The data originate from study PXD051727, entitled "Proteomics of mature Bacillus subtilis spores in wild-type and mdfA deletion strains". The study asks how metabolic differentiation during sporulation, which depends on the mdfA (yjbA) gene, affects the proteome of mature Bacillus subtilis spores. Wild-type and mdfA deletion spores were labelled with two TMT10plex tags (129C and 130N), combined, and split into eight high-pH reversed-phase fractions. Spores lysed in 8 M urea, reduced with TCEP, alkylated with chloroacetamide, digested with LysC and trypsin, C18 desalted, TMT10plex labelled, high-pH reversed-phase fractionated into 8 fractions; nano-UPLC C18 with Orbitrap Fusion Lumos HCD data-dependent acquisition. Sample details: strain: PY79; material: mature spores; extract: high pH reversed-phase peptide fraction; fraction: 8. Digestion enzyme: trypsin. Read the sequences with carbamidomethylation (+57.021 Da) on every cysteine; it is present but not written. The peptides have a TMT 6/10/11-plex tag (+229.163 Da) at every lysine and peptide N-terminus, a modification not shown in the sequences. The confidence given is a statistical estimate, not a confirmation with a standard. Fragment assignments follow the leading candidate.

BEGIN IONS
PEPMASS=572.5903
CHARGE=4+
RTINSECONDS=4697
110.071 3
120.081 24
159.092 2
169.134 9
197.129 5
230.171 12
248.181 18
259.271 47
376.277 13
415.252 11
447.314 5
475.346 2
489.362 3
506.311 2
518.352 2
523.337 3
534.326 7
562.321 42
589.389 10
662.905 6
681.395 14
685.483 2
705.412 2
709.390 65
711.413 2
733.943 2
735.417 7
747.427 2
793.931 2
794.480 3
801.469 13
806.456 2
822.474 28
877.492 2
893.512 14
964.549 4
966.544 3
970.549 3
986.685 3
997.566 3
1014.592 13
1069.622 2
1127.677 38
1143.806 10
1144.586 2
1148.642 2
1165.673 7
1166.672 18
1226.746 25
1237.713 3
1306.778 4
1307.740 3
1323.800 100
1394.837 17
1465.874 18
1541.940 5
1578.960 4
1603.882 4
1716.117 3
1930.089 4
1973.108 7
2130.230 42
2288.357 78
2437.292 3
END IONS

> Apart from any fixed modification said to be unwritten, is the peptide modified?
Nope.

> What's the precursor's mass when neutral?
A neutral mass of 2286.332 Da follows from (m/z − 1.00728) × 4.

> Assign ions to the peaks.
120.08: imm(F), 169.13: int(PV-CO), 197.13: int(PV), 230.17: cleaved tag, 376.28: y1, 415.25: b2, 447.31: y2, 518.35: y3, 523.34: int(PVLGR), 534.33: a3, 562.32: b3, 589.39: y4, 681.40: a4, 709.39: b4, 794.48: a5, 801.47: y6, 822.47: b5, 893.51: b6, 964.55: b7, 997.57: y8-NH3, 1014.59: y8, 1127.68: y9, 1226.75: y10, 1306.78: y11-NH3, 1323.80: y11, 1394.84: y12, 1465.87: y13, 1578.96: y14

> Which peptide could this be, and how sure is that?
GQFFLAAPVLGRPDAAAK
Confidence: 99%

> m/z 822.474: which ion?
Ion b5 is the peak at m/z 822.474: the first 5 residues (GQFFL), charge 1+.